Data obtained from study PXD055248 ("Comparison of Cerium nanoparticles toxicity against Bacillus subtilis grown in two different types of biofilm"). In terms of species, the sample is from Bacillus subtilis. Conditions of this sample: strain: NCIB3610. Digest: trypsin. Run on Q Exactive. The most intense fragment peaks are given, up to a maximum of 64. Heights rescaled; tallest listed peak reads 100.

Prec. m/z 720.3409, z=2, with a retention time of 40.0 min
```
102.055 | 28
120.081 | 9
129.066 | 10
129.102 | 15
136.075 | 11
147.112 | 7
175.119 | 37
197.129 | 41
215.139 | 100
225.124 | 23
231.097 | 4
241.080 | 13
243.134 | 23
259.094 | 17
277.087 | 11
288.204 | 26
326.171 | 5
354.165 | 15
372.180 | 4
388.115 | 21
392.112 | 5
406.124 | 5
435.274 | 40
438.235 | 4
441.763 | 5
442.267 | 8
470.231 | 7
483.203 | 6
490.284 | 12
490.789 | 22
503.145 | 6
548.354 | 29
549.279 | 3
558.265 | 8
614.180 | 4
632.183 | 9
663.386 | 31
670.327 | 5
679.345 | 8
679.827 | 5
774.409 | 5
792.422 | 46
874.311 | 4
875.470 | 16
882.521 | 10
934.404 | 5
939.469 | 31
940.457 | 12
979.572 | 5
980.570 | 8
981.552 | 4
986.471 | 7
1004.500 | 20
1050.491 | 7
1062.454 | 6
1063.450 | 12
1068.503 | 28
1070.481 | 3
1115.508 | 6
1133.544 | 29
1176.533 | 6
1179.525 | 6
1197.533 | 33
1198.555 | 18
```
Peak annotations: y1 +R = 175.119; y2 +L = 288.204; y3 +F = 435.274; y4 +L = 548.354; y5 +D = 663.386; y6 +E = 792.422; y7 +M[Oxidation] = 939.469; y7(2+) = 470.231; y8 +E = 1068.503; y9 +E = 1197.533; b2 +EI = 243.134; b3 +E = 372.180; y6-H2O = 774.409; y7-CH4SO(2+) = 438.235; y8-CH4SO = 1004.500; y8-H2O = 1050.491; y9-CH4SO = 1133.544; y9-H2O = 1179.525; b2-H2O = 225.124; b3-H2O = 354.165; b4-H2O = 483.203; b7-H2O = 874.311; a1 = 102.055; a2 = 215.139; int(EE-CO) = 231.097; int(EE-H2O) = 241.080; int(EE) = 259.094; int(EM[Oxidation]) = 277.087; int(M[Oxidation]ED) = 392.112; Imm-F = 120.081
Peptide matches:
1. EIEEM[Oxidation]EDLFLR, probability 0.99
Modified residues: oxidation on M5; Calculated monoisotopic mass: 1438.6650 Da; Precursor error: +1.6 ppm; Share of listed intensity explained: 66%; Backbone bonds with an ion: 9 of 10; From protein: Protein DinB (dinB, Q02886); Residues: 83-93; Neutral mass: 1438.667 Da; Residues the ladder does not order: E1-I2